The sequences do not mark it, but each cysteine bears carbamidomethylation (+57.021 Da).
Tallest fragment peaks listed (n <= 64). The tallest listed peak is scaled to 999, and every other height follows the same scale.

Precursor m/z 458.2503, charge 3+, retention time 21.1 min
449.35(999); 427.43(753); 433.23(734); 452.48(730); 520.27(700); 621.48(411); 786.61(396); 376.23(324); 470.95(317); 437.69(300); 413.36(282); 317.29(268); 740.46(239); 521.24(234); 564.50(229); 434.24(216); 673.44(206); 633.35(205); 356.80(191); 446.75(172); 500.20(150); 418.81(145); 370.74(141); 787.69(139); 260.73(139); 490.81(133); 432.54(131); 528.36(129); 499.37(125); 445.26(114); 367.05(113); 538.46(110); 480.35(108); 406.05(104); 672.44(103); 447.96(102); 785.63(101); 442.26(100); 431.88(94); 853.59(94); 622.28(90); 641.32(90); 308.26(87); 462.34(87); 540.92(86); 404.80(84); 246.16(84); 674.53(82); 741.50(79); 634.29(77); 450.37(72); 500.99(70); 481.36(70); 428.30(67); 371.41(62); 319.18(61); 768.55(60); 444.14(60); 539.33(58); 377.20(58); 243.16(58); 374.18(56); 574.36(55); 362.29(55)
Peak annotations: 319.18 (y3 +GSR); 376.23 (y4 +G); 433.23 (y5 +G); 520.27 (y6 +S); 260.73 (y6++); 633.35 (y7 +L); 317.29 (y7++); 367.05 (y8++ +V); 564.50 (y12++); 621.48 (y13++ +N); 246.16 (b2 +MN); 374.18 (b3 +K); 641.32 (b6 +PGL); 740.46 (b7 +V); 370.74 (b7++); 853.59 (b8 +L); 427.43 (b8++); 470.95 (b9++ +S); 499.37 (b10++ +G); 500.20 (y11++ or a5); 452.48 (prec-H2O+++); 377.20 (y4 isotope); 434.24 (y5 isotope); 521.24 (y6 isotope); 634.29 (y7 isotope); 741.50 (b7 isotope)
Peptide: MNKPGLVLSGGGSR
Match confidence: 99%
Modifications: none; Molecular formula: C57H101N19O18S; Precursor mass error: -0.1 ppm; Bonds covered: 9 of 13; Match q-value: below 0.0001

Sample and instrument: Taxon: Eubacterium limosum. Experimental condition: strain: ATCC 8486; material: cells; medium: defined medium with 50 mM proline betaine; treatment: growth substrate proline betaine. Digest: trypsin. The experiment used Orbitrap Fusion as its mass spectrometer. Fragment masses are of low resolution, good to about 0.5 m/z.